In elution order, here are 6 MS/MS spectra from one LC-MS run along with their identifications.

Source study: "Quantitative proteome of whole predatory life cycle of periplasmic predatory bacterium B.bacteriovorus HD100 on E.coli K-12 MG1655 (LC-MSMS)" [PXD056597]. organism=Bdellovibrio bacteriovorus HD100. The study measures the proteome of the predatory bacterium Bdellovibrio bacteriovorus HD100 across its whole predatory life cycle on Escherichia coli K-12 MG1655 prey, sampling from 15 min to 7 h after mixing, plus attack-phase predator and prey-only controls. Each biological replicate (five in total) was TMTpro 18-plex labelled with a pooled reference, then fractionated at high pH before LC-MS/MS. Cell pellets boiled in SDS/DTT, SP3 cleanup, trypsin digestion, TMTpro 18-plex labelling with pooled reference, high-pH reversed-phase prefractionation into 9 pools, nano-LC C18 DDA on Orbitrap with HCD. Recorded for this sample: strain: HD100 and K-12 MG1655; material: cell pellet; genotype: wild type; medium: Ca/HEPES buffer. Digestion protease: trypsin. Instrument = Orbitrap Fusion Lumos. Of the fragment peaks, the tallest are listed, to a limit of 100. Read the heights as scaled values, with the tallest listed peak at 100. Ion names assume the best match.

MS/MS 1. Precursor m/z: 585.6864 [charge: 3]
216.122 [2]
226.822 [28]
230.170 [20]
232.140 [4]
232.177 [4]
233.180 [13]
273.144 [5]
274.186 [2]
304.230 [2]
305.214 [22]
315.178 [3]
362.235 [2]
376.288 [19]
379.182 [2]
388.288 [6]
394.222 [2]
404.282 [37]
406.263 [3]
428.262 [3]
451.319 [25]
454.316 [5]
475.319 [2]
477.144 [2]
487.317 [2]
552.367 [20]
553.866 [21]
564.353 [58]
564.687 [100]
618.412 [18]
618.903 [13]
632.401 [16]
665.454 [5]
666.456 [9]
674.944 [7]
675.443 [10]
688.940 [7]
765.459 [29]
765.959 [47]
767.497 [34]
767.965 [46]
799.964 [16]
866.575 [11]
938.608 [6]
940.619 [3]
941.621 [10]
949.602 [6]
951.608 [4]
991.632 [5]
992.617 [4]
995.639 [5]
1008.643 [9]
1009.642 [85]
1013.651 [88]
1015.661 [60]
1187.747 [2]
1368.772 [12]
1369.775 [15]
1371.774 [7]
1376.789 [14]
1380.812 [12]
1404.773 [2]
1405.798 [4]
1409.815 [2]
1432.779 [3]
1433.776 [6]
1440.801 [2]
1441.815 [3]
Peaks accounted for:
| m/z | ion |
|---|---|
| 232.140 | y2 +GR |
| 362.235 | b1 +(tmtpro)-G |
| 475.319 | b2 +L |
| 454.316 | b3 2+ +K(tmtpro) |
| 632.401 | b6 2+ +ENI |
| 688.940 | b7 2+ +I |
| 315.178 | y3-CH4SO |
| 428.262 | y4-CH4SO |
| 1376.789 | y9-NH3 |
| 564.353 | prec-CH4SO 3+ |
| 305.214 | tag ion |
| 564.687 | prec-CH4SO 3+ M+1 |
Call: (tmtpro)-GLK(tmtpro)ENIIM(ox)GR
Confidence: 0.90
Molecular formula: C64[13C]14H137N17[15N]4O21S
Share of listed intensity explained: 22%
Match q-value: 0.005
Source protein: DNA-directed RNA polymerase subunit beta' (rpoC, Q6MJ10)
Location: 1326-1335
Protein's organism: Bdellovibrio bacteriovorus

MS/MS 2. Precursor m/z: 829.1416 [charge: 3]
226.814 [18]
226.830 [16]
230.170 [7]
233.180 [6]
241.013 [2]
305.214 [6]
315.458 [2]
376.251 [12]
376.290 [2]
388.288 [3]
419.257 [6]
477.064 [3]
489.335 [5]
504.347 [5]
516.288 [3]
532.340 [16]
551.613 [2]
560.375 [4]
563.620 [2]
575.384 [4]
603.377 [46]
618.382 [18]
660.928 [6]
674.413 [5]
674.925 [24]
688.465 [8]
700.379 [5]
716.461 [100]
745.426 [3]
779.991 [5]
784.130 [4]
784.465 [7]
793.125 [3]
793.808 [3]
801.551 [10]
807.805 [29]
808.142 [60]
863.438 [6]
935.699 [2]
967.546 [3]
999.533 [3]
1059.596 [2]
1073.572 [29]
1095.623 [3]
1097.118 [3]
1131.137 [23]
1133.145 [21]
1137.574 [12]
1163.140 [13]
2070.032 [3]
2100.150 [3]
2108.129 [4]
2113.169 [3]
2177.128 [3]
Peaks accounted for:
| m/z | ion |
|---|---|
| 1137.574 | y10 |
| 376.251 | b1 +(tmtpro)-A |
| 489.335 | b2 +L |
| 560.375 | b3 +A |
| 674.413 | b4 +N |
| 618.382 | b6 2+ +EK(tmtpro) |
| 674.925 | b7 2+ +L |
| 779.991 | b9 2+ +PI |
| 863.438 | y8-CH4SO |
| 1073.572 | y10-CH4SO |
| 807.805 | prec-CH4SO 3+ |
| 305.214 | tag ion |
| 808.142 | prec-CH4SO 3+ M+1 |
Call: (tmtpro)-ALANEK(tmtpro)LPIYGTGM(ox)NIR
Confidence: 0.90
Molecular formula: C98[13C]14H187N25[15N]4O31S
Share of listed intensity explained: 36%
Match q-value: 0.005
Source protein: dTDP-glucose 4,6-dehydratase (rmlB, Q6MLY4)
Location: 209-225
Protein's organism: Bdellovibrio bacteriovorus

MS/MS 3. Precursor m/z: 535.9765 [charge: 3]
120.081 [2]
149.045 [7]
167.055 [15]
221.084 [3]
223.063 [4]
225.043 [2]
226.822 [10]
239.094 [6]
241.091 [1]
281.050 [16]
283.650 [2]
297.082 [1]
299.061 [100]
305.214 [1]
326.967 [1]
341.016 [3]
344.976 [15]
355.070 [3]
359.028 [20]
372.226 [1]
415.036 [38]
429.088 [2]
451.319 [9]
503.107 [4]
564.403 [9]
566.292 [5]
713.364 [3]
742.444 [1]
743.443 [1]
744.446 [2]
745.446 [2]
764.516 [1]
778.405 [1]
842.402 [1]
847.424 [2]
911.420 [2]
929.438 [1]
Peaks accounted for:
| m/z | ion |
|---|---|
| 451.319 | y1 +K(tmtpro) |
| 564.403 | y2 +L |
| 764.516 | y4 +SI |
| 566.292 | b3 +(tmtpro)-M(ox)GG |
| 713.364 | b4 +F |
| 842.402 | b5 +E |
| 929.438 | b6 +S |
| 778.405 | b5-CH4SO |
| 911.420 | b6-H2O |
| 120.081 | immonium F |
| 305.214 | tag ion |
Call: (tmtpro)-M(ox)GGFESILK(tmtpro)
Confidence: 0.90
Molecular formula: C60[13C]14H122N12[15N]4O20S
Share of listed intensity explained: 12%
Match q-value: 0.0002
Source protein: Signal recognition particle protein (srp54, Q6ML93)
Location: 349-357
Protein's organism: Bdellovibrio bacteriovorus

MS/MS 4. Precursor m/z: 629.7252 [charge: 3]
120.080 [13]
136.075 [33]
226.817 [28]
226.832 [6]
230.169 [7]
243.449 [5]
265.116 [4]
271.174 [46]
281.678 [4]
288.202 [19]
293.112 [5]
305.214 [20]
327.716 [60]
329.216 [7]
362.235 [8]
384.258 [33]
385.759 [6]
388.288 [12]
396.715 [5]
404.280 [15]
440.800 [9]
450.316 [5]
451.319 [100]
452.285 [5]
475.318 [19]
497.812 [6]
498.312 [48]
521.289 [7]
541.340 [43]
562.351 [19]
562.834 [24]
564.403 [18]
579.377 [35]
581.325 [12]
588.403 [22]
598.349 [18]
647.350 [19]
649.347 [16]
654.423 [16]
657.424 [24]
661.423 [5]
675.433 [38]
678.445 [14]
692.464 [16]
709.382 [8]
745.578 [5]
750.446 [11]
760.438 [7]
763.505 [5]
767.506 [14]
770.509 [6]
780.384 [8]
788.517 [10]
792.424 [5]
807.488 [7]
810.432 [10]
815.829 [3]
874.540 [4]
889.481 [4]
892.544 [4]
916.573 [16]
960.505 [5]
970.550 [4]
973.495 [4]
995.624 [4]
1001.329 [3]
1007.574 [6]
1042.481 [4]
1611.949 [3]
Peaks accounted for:
| m/z | ion |
|---|---|
| 451.319 | y1 +K(tmtpro) |
| 579.377 | y2 +Q |
| 692.464 | y3 +L |
| 763.505 | y4 +A |
| 892.544 | y5 +E |
| 1007.574 | y6 +D |
| 404.280 | b1 +(tmtpro)-V |
| 541.340 | b2 +H |
| 271.174 | b2 2+ |
| 654.423 | b3 +L |
| 327.716 | b3 2+ |
| 767.506 | b4 +L |
| 384.258 | b4 2+ |
| 440.800 | b5 2+ +L |
| 995.624 | b6 +D |
| 498.312 | b6 2+ |
| 562.834 | b7 2+ +E |
| 598.349 | b8 2+ +A |
| 562.351 | y2-NH3 |
| 281.678 | y2-NH3 2+ |
| 675.433 | y3-NH3 |
| 874.540 | y5-H2O |
| 305.214 | tag ion |
Call: (tmtpro)-VHLLLDEALQK(tmtpro)
Confidence: 0.99
Molecular formula: C74[13C]14H149N17[15N]4O23
Share of listed intensity explained: 56%
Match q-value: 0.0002
Source protein: Acyl-coenzyme A dehydrogenase (Bd2174, Q6ML47)
Location: 769-779
Protein's organism: Bdellovibrio bacteriovorus

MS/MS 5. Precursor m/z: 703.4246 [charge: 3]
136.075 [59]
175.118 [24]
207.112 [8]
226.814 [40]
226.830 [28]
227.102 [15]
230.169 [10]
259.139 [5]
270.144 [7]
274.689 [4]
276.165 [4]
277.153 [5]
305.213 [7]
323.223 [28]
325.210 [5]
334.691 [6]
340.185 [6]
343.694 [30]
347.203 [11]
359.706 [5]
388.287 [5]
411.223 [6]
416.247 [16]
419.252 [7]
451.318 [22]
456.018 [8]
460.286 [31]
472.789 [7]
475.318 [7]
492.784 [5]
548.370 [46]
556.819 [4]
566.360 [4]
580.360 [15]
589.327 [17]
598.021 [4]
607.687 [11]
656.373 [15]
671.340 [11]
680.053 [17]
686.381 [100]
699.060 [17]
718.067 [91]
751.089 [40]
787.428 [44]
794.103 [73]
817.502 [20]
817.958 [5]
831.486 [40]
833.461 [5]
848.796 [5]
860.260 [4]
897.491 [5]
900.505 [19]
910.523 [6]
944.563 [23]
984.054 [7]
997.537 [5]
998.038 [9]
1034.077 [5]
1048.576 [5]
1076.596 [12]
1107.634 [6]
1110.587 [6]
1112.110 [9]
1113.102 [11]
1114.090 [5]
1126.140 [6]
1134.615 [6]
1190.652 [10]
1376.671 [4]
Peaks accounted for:
| m/z | ion |
|---|---|
| 451.318 | y1 +K(tmtpro) |
| 548.370 | y2 +P |
| 274.689 | y2 2+ |
| 325.210 | y3 2+ +T |
| 817.502 | y5 +PA |
| 831.486 | b5 |
| 944.563 | b6 +I |
| 1107.634 | b7 +Y |
| 136.075 | immonium Y |
| 305.213 | tag ion |
Call: (tmtpro)-EINGIIYALPATPK(tmtpro)
Confidence: 0.99
Molecular formula: C86[13C]14H164N18[15N]4O26
Share of listed intensity explained: 20%
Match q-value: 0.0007
Source protein: Putative dehydrogenase (Bd3160, Q6MIJ6)
Location: 397-410
Protein's organism: Bdellovibrio bacteriovorus

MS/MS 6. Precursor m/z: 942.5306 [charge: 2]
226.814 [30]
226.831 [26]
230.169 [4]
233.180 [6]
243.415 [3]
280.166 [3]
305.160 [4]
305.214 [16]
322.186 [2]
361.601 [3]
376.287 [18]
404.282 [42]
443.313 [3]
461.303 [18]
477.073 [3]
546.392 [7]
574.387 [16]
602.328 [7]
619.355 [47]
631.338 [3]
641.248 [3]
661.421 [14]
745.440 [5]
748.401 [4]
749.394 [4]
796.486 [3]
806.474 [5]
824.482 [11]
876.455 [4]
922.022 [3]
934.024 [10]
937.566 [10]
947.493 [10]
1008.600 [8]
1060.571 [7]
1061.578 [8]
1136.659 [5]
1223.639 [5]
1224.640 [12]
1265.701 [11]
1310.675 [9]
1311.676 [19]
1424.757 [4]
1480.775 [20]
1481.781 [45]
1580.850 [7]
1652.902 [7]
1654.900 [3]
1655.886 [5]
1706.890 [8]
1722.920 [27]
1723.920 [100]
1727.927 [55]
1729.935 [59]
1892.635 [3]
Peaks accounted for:
| m/z | ion |
|---|---|
| 322.186 | y2 +FR |
| 619.355 | y5 +PSI |
| 748.401 | y6 +E |
| 876.455 | y7 +Q |
| 947.493 | y8 +A |
| 1060.571 | y9 +L |
| 1223.639 | y10 +Y |
| 1310.675 | y11 +S |
| 1480.775 | y13 +GL |
| 404.282 | b1 +(tmtpro)-V |
| 461.303 | b2 +G |
| 574.387 | b3 +L |
| 661.421 | b4 +S |
| 824.482 | b5 +Y |
| 937.566 | b6 +L |
| 1008.600 | b7 +A |
| 1136.659 | b8 +Q |
| 1265.701 | b9 +E |
| 305.160 | y2-NH3 |
| 602.328 | y5-NH3 |
| 806.474 | b5-H2O |
| 376.287 | a1 |
| 546.392 | a3 |
| 796.486 | a5 |
| 934.024 | prec-NH3 2+ |
| 305.214 | tag ion |
| 1061.578 | y9 M+1 |
Call: (tmtpro)-VGLSYLAQEPSIFR
Confidence: 0.99
Molecular formula: C81[13C]7H139N19[15N]2O24
Share of listed intensity explained: 42%
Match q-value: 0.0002
Source protein: ABC-type nitrate transporter, ATPase component (nrtD, Q6MPL0)
Location: 78-91
Protein's organism: Bdellovibrio bacteriovorus